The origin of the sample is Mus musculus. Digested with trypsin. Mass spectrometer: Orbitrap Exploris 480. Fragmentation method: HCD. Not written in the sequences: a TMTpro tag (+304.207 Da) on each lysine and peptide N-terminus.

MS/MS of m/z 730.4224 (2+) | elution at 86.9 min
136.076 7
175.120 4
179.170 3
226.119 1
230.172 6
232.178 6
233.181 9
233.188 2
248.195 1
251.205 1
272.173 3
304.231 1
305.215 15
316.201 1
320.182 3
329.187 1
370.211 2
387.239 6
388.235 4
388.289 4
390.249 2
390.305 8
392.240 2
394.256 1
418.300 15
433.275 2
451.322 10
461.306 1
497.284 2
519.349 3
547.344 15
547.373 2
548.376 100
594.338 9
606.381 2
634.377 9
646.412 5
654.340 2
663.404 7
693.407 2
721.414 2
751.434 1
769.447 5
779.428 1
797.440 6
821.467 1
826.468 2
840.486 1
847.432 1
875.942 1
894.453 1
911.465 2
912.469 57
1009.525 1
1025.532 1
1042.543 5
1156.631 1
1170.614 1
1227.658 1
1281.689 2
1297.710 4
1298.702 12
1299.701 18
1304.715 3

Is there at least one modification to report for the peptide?
None to report.

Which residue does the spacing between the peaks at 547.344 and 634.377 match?
The observed gap, 87.033, agrees with the residue mass of serine (S), 87.032.

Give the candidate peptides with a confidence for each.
{"IESYDPK": 0.98}

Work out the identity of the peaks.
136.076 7 immonium Y
175.120 4 unknown
179.170 3 unknown
226.119 1 unknown
230.172 6 unknown
232.178 6 unknown
233.181 9 unknown
233.188 2 unknown
248.195 1 unknown
251.205 1 unknown
272.173 3 unknown
304.231 1 unknown
305.215 15 intact tag
316.201 1 unknown
320.182 3 unknown
329.187 1 unknown
370.211 2 unknown
387.239 6 unknown
388.235 4 unknown
388.289 4 unknown
390.249 2 unknown
390.305 8 a1
392.240 2 unknown
394.256 1 unknown
418.300 15 b1
433.275 2 unknown
451.322 10 y1
461.306 1 unknown
497.284 2 unknown
519.349 3 a2
547.344 15 b2
547.373 2 unknown
548.376 100 y2
594.338 9 unknown
606.381 2 a3
634.377 9 b3
646.412 5 unknown
654.340 2 unknown
663.404 7 y3
693.407 2 unknown
721.414 2 precursor-H2O++
751.434 1 unknown
769.447 5 a4
779.428 1 b4-H2O
797.440 6 b4
821.467 1 unknown
826.468 2 y4
840.486 1 unknown
847.432 1 unknown
875.942 1 unknown
894.453 1 b5-H2O
911.465 2 unknown
912.469 57 b5
1009.525 1 b6
1025.532 1 unknown
1042.543 5 y6
1156.631 1 unknown
1170.614 1 unknown
1227.658 1 unknown
1281.689 2 unknown
1297.710 4 unknown
1298.702 12 unknown
1299.701 18 unknown
1304.715 3 unknown

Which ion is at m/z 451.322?
m/z 451.322, ion y1, the last residue (K), charge 1+.